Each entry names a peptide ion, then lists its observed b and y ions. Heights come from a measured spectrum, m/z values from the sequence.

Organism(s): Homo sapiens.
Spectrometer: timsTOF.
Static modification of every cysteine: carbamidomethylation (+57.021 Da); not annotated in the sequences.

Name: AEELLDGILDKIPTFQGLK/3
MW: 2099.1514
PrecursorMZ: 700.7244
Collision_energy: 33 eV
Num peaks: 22
317.218 26 y3
330.130 100 b3
395.727 50 y7++
443.214 52 b4
445.277 23 y4
556.298 37 b5
573.830 49 y10++
592.345 24 y5
630.372 40 y11++
671.325 36 b6
693.393 33 y6
715.424 49 y13++
772.938 56 y14++
790.446 45 y7
829.480 53 y15++
841.430 49 b8
886.022 33 y16++
903.530 34 y8
950.543 98 y17++
1015.064 99 y18++
1259.736 23 y11
1310.720 32 b12

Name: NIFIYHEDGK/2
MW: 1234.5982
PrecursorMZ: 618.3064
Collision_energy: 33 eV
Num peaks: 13
228.134 53 b2
319.161 71 y3
375.203 65 b3
448.204 100 y4
488.287 44 b4
585.263 83 y5
651.350 37 b5
748.326 94 y6
861.410 85 y7
1008.479 91 y8
1032.479 49 b8
1089.500 71 b9
1121.563 25 y9

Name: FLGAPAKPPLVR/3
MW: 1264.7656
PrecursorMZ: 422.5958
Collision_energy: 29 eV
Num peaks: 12
242.666 70 y4++
274.187 35 y2
291.192 46 y5++
318.181 36 b3
387.271 17 y3
439.285 30 y8++
474.803 47 y9++
484.324 24 y4
581.377 100 y5
709.472 27 y6
780.509 17 y7
877.562 52 y8

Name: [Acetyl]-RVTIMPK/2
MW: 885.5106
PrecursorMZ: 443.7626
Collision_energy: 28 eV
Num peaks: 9
244.166 31 y2
375.206 20 y3
399.235 28 b3
488.290 13 y4
512.319 43 b4
589.338 7 y5
643.360 100 b5
688.406 26 y6
740.412 9 b6

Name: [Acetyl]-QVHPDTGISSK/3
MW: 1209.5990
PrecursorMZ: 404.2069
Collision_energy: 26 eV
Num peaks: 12
234.145 90 y2
270.145 56 b2
321.177 86 y3
360.669 73 b6++
402.709 100 y8++
407.204 30 b3
434.261 70 y4
491.282 67 y5
592.330 71 y6
619.283 68 b5
707.357 55 y7
804.410 62 y8

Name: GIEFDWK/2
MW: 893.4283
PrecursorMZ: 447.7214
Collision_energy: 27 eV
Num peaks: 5
300.155 29 b3
333.192 31 y2
448.219 22 y3
595.287 16 y4
724.330 100 y5

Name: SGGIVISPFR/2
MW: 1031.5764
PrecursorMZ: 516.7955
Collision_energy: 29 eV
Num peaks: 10
202.082 20 b3
315.166 14 b4
414.235 51 b5
419.240 30 y3
506.272 66 y4
527.319 8 b6
619.356 75 y5
718.425 100 y6
831.509 12 y7
888.530 7 y8

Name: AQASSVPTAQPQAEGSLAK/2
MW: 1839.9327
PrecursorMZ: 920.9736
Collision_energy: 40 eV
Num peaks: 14
271.140 100 b3
331.234 78 y3
358.172 50 b4
445.204 80 b5
475.287 61 y5
544.273 87 b6
813.410 46 b9
900.479 54 y9
941.469 44 b10
1028.537 35 y10
1099.574 21 y11
1200.622 57 y12
1297.675 27 y13
1396.743 46 y14

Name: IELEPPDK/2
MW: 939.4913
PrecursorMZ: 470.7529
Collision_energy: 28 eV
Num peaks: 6
243.134 68 b2
456.245 77 y4
585.288 83 y5
679.366 100 b6
698.372 55 y6
827.415 38 y7

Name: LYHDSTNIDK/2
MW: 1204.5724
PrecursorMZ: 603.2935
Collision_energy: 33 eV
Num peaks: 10
414.214 100 b3
616.273 75 b5
677.346 25 y6
717.320 59 b6
792.373 51 y7
831.363 52 b7
929.432 77 y8
944.447 41 b8
1059.474 30 b9
1092.496 68 y9

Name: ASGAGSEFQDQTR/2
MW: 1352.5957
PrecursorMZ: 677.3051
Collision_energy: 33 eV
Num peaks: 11
276.167 83 y2
404.225 78 y3
519.252 35 y4
647.311 50 y5
707.299 100 b8
794.379 30 y6
923.422 46 y7
1010.454 35 y8
1067.475 85 y9
1138.512 55 y10
1195.534 50 y11

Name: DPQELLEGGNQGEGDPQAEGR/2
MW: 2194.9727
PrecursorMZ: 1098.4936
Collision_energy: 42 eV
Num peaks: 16
470.188 55 b4
583.272 69 b5
657.331 100 y6
696.356 67 b6
772.358 49 y7
825.399 57 b7
829.380 48 y8
882.420 28 b8
958.422 38 y9
1015.444 38 y10
1053.485 34 b10
1181.543 46 b11
1238.565 23 b12
1367.607 41 b13
1371.588 72 y14
1500.631 33 y15

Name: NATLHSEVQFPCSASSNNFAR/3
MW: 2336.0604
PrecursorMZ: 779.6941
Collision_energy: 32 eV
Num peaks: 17
490.743 83 b9++
557.241 52 y10++
564.278 64 b10++
605.767 100 y11++
621.310 37 y5
679.301 96 y12++
736.335 90 b13++
753.353 39 b7
795.374 38 y7
852.421 46 b8
866.411 29 y8
953.444 51 y9
980.480 37 b9
1112.016 28 y20++
1113.474 58 y10
1127.548 23 b10
1357.595 24 y12

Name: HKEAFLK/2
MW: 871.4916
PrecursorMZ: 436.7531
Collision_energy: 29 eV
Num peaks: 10
260.197 27 y2
266.161 88 b2
395.204 58 b3
407.265 34 y3
466.241 85 b4
478.302 31 y4
607.345 57 y5
613.309 23 b5
726.393 100 b6
735.440 78 y6